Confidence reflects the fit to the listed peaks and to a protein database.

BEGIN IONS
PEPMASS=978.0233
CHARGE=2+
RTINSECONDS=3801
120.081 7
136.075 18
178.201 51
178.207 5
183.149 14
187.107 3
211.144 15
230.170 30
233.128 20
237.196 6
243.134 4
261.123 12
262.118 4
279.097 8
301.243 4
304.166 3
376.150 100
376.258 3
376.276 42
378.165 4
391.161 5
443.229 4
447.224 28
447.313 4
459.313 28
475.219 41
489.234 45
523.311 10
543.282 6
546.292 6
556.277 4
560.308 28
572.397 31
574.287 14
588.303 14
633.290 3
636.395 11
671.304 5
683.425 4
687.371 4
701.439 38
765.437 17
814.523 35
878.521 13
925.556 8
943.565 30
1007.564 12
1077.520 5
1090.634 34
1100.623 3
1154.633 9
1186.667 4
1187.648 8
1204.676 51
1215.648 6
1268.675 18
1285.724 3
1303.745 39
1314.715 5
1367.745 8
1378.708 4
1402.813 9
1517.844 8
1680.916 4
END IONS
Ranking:
1. LPYDVVNFEIELM(+15.99)K(+229.16): near certain, 99%
Chemical formula: C88[13C]4H144N17[15N]O26S
Theoretical neutral mass: 1954.0324 Da
Precursor mass error: -0.2 ppm
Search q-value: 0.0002
Neutral mass: 1954.032 Da
Peak labels:
PYD internal: 376.150
y8-CH4SO+: 1204.676
b4+: 489.234
y1+: 376.276
PYDV internal: 475.219
y9-CH4SO+: 1303.745
y4-CH4SO+: 701.439
y5-CH4SO+: 814.523
y7-CH4SO+: 1090.634
y3-CH4SO+: 572.397
intact tag: 230.170
y6-CH4SO+: 943.565
a5+: 560.308
y2-CH4SO+: 459.313
y8+: 1268.675
Imm-Y: 136.075
y4+: 765.437
b2+: 211.144
PYDVV internal: 574.287
b5+: 588.303
a2+: 183.149
y5+: 878.521
y6+: 1007.564
y3+: 636.395
y2+: 523.311
y10-CH4SO+: 1402.813
y7+: 1154.633
y9+: 1367.745
y11-CH4SO+: 1517.844
Imm-F: 120.081
b9+: 1077.520
NFE internal: 391.161
b6+: 687.371
YDV internal: 378.165

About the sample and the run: The sample was taken from Mus musculus. Conditions of this sample: run type: fraction series; material: liver; genotype: Hlcs floxed; time: 24 h fasted; tmt mix: eGFP-injected control and iCre-injected Hlcs liver knockout; fraction: 2. Digestion protease: trypsin. The fragmentation method was HCD, and the measurements were made on Orbitrap Fusion Lumos.